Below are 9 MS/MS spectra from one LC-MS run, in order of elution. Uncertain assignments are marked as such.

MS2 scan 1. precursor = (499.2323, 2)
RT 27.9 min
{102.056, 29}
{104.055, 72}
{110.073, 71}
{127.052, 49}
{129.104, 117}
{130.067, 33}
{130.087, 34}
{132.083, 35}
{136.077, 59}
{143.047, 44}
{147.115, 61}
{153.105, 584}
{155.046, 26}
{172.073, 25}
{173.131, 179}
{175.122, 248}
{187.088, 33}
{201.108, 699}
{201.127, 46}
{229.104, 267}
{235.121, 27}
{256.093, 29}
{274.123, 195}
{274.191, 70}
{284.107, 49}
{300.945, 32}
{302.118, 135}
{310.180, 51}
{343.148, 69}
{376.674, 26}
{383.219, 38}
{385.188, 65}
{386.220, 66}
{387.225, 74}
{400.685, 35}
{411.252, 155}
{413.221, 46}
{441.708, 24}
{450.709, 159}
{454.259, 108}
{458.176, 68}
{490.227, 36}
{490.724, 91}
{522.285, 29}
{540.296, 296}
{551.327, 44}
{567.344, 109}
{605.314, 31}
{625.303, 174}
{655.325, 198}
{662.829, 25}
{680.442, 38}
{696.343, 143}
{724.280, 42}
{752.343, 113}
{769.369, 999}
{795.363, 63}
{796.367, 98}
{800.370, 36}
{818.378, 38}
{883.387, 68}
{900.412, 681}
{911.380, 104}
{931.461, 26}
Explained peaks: 274.123 a2, 625.303 y5, 696.343 y6, 302.118 b2, 129.104 y1-H2O, 110.073 imm H, 147.115 y1, 284.107 b2-H2O, 413.221 y3, 490.227 parent-H2O^2, 130.087 y1-NH3, 102.056 imm E
Best match: DWAPDHEK
Chance of being right: 90%
Error: +20.0 ppm
Backbone bonds with an ion: 4 of 7
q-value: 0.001
Neutral mass: 996.450 Da
Likely interfering peptide: ERSDQTTIIAAHR (3+, m/z 499.94): 175.122 y1, 383.219 y3, 454.259 y4, 567.344 y5, 818.378 b7, 931.461 b8

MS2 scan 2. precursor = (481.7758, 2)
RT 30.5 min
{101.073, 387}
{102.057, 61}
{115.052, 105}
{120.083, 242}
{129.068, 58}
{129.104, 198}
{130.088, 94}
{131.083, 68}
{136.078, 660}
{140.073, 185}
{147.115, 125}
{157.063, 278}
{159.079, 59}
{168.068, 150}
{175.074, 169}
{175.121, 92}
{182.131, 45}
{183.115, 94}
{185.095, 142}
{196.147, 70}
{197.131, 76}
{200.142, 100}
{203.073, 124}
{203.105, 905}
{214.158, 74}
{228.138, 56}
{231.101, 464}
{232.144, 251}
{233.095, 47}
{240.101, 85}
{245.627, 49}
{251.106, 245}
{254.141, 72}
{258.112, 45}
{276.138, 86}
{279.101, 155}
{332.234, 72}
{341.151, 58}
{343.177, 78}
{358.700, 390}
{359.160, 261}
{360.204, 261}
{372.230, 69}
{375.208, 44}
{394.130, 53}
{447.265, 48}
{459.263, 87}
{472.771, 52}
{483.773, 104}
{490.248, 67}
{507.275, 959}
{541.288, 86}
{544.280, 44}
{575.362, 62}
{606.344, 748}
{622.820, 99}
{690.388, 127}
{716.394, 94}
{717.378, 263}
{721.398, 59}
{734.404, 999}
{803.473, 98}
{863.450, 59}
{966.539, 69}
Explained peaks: 136.078 imm Y, 101.073 a1, 147.115 y1, 130.088 y1-NH3, 459.263 y4, 541.288 y5-NH3, 214.158 a2, 372.230 y3, 721.398 y6, 472.771 parent-H2O^2
Best match: QIYVSPQK
Chance of being right: 90%
Error: +14.3 ppm
Backbone bonds with an ion: 4 of 7
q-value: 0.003
Neutral mass: 961.537 Da

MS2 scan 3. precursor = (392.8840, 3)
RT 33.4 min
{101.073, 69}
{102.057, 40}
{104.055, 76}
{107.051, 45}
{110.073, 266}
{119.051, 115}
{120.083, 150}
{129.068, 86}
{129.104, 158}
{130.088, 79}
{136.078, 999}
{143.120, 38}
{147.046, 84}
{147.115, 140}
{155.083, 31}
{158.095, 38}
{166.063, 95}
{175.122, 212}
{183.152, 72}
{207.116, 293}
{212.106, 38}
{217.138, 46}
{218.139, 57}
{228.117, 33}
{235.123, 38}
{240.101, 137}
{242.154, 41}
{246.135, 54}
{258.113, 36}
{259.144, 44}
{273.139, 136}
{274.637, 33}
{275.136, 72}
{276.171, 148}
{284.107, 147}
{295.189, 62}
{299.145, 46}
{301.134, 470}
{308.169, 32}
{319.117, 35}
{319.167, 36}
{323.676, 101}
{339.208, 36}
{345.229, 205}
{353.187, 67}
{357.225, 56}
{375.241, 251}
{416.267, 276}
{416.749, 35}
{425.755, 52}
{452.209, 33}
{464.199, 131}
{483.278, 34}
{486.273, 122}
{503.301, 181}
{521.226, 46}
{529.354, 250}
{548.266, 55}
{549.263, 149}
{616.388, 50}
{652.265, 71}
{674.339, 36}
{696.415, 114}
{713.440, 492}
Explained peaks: 136.078 imm Y, 713.440 y6, 301.134 int. YH, 110.073 imm H, 375.241 y3, 175.122 y1, 503.301 y4, 276.171 y2, 273.139 int. YH-CO, 464.199 b3, 486.273 y4-NH3, 696.415 y6-NH3, 101.073 imm Q, 357.225 y6^2, 425.755 y7^2, 616.388 y5, 299.145 a2, 259.144 y2-NH3, 242.154 int. LQ, 158.095 y1-NH3, 235.123 int. HP, 339.208 int. PLQ, 674.339 b5, 416.749 y7-H2O^2
Best match: YYHPLQVTR
Chance of being right: 99%
Error: +18.2 ppm
Backbone bonds with an ion: 7 of 8
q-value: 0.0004
Neutral mass: 1175.630 Da

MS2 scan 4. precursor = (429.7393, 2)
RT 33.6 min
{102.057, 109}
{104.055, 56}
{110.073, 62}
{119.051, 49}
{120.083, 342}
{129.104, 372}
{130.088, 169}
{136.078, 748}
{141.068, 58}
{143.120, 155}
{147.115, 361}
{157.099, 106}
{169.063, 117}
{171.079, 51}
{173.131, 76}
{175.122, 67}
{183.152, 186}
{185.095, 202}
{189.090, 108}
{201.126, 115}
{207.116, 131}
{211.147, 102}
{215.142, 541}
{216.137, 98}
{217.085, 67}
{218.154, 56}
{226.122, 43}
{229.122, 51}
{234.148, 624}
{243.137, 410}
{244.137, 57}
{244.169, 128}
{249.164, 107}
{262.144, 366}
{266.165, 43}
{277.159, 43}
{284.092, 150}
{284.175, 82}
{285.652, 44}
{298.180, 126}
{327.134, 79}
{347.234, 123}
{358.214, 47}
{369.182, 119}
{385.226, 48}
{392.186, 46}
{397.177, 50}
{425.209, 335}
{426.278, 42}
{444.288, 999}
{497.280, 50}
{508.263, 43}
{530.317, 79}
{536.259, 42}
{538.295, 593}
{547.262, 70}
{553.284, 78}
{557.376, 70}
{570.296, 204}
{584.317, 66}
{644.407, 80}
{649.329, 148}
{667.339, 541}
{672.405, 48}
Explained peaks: 444.288 y4, 234.148 y2, 129.104 y1-H2O, 147.115 y1, 130.088 y1-NH3, 284.092 b3-H2O, 298.180 int. PIS, 347.234 y3, 169.063 b2-H2O, 102.057 a1, 216.137 y2-H2O, 557.376 y5, 397.177 b4-H2O, 672.405 y6, 426.278 y4-H2O
Best match: EGDLPISK
Chance of being right: 99%
Error: +17.0 ppm
Backbone bonds with an ion: 6 of 7
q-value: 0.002
Neutral mass: 857.464 Da

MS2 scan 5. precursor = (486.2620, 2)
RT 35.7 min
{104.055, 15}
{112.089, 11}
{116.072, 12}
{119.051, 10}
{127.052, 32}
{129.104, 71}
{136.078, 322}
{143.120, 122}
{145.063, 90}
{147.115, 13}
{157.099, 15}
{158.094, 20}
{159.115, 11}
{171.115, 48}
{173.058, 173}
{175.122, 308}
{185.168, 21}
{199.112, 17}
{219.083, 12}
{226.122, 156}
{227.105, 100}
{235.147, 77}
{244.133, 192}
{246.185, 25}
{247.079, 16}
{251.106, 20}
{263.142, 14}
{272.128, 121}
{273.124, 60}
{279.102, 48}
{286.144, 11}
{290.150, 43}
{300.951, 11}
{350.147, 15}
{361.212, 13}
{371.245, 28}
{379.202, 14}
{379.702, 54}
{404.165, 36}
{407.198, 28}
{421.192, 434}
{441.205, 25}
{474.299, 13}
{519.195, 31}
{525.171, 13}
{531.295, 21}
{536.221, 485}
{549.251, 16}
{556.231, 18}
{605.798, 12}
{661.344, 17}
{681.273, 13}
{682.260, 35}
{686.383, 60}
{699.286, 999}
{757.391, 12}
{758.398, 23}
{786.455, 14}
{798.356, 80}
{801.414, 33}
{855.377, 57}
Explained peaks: 143.120 a2, 129.104 y1-H2O, 686.383 y6, 171.115 b2, 801.414 y7, 246.185 y2, 361.212 y3, 474.299 y4, 147.115 y1, 286.144 b3
Best match: AVDPDIDVK
Chance of being right: 90%
Error: +12.7 ppm
Backbone bonds with an ion: 6 of 8
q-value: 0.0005
Neutral mass: 970.509 Da

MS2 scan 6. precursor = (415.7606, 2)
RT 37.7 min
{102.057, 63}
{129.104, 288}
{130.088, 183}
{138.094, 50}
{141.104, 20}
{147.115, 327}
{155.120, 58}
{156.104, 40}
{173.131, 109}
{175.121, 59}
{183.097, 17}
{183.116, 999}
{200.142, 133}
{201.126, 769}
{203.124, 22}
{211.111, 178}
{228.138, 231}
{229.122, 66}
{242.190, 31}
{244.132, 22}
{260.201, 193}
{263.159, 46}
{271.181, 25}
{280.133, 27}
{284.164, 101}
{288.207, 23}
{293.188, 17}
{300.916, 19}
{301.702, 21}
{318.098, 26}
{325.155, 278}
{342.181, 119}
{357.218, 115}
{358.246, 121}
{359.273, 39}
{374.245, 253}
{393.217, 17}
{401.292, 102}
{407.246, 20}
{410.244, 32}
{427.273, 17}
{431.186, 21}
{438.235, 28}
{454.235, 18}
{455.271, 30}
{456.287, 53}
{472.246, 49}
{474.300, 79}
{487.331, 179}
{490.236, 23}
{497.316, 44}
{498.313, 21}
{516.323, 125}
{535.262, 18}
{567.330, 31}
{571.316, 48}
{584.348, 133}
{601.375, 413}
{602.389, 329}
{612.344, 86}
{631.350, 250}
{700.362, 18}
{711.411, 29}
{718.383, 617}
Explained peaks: 201.126 a2, 602.389 y5, 147.115 y1, 129.104 y1-H2O, 260.201 y2, 130.088 y1-NH3, 211.111 b2-H2O, 358.246 y6^2, 357.218 b3, 474.300 y4, 229.122 b2, 456.287 y4-H2O, 472.246 b4, 571.316 b5, 359.273 y3, 242.190 y2-H2O, 301.702 y5^2, 407.246 parent-NH3^2, 454.235 b4-H2O, 293.188 y5-NH3^2
Best match: DIKDVLK
Chance of being right: 99%
Error: +18.9 ppm
Backbone bonds with an ion: 6 of 6
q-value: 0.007
Neutral mass: 829.507 Da
Likely interfering peptide: ISDDIIR (2+, m/z 416.24): 175.121 y1, 288.207 y2, 401.292 y3, 431.186 b4, 516.323 y4, 631.350 y5, 718.383 y6

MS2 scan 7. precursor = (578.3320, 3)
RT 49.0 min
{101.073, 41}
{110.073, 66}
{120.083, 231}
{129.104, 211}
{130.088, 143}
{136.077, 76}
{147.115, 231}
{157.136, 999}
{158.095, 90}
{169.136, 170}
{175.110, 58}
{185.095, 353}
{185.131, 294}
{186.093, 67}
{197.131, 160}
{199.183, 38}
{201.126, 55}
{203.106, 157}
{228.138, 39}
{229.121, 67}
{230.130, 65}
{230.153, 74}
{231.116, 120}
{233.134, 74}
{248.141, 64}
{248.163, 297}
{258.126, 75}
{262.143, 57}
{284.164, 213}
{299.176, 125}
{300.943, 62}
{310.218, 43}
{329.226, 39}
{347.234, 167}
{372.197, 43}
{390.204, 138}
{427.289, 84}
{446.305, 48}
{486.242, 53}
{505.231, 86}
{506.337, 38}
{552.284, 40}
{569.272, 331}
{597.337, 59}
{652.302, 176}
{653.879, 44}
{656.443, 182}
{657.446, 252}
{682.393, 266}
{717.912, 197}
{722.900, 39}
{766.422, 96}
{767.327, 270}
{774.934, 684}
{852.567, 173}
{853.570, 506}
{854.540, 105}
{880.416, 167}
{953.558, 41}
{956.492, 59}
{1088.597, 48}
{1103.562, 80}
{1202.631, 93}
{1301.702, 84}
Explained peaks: 157.136 a2, 774.934 y14^2, 248.163 y2, 185.131 b2, 682.393 y12^2, 120.083 imm F, 147.115 y1, 129.104 y1-H2O, 717.912 y13^2, 347.234 y3, 130.088 y1-NH3, 299.176 b3, 230.153 y2-H2O, 597.337 y10^2, 201.126 int. IS, 446.305 y4, 653.879 y11^2, 228.138 int. IN, 329.226 y3-H2O
Best match: AINAGISRDELFVVTK
Chance of being right: 99%
Error: +12.8 ppm
Backbone bonds with an ion: 9 of 15
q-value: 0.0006
Neutral mass: 1731.974 Da

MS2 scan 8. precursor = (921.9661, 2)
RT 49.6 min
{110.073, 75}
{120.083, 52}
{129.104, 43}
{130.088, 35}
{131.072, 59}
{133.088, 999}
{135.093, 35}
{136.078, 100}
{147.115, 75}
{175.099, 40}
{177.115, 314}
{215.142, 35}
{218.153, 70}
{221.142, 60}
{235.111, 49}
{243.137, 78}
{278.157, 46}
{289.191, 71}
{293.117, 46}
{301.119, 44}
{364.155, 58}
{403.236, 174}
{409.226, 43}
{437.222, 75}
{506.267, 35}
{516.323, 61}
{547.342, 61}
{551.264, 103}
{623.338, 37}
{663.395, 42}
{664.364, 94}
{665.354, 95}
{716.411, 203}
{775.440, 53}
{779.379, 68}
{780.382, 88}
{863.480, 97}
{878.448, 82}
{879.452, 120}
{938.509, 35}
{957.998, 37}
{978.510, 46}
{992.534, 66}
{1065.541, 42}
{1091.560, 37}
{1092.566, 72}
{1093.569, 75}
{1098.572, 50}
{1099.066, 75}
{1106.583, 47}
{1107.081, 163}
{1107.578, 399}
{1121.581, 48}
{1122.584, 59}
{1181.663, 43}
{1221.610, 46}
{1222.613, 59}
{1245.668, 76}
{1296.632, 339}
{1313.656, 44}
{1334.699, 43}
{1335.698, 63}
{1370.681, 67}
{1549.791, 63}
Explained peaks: 136.078 imm Y, 1245.668 y11, 147.115 y1, 235.111 b2, 623.338 y11^2, 130.088 y1-NH3
Best match: YAYEAPQLALM(ox)DSNLK
Chance of being right: 60%
Next best: other - 40%
Neutral mass: 1841.918 Da

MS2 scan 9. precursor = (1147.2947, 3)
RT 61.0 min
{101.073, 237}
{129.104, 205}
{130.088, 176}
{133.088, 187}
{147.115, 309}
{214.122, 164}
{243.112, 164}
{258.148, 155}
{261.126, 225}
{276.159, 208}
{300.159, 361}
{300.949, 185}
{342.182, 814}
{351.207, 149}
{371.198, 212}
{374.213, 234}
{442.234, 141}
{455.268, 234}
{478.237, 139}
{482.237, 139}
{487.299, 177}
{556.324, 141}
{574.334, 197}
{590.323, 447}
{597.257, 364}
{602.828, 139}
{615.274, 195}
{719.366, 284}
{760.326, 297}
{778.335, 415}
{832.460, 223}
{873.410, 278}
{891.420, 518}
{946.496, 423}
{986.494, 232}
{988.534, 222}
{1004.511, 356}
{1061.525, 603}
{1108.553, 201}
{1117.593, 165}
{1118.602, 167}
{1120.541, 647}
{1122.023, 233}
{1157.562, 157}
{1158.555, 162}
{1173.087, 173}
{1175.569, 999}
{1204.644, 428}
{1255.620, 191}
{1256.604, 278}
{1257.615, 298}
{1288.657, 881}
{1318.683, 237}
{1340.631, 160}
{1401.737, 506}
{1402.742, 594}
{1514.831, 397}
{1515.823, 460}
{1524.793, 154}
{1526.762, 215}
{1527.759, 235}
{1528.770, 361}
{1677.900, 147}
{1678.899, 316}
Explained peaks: 1204.644 y10, 300.159 b3, 147.115 y1, 101.073 imm Q, 1318.683 y11, 832.460 y7, 129.104 y1-H2O, 130.088 y1-NH3, 1118.602 b20^2, 602.828 y10^2
Best match: AIDLAAFNEIKPQINQIEINPFQQQTNTIK
Chance of being right: 60%
Next best: other - 40%
Neutral mass: 3438.862 Da

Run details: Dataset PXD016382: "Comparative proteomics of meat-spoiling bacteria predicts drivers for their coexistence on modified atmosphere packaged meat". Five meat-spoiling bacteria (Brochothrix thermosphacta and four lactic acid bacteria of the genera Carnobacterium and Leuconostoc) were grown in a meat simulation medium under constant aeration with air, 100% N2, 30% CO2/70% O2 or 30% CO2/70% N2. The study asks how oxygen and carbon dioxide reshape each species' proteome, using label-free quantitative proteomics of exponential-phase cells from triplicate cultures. The sample: material: bacterial cells; medium: meat simulation medium; time: exponential growth phase. Cleavage enzyme: trypsin. Instrument and fragmentation method: Q Exactive HF-X, HCD.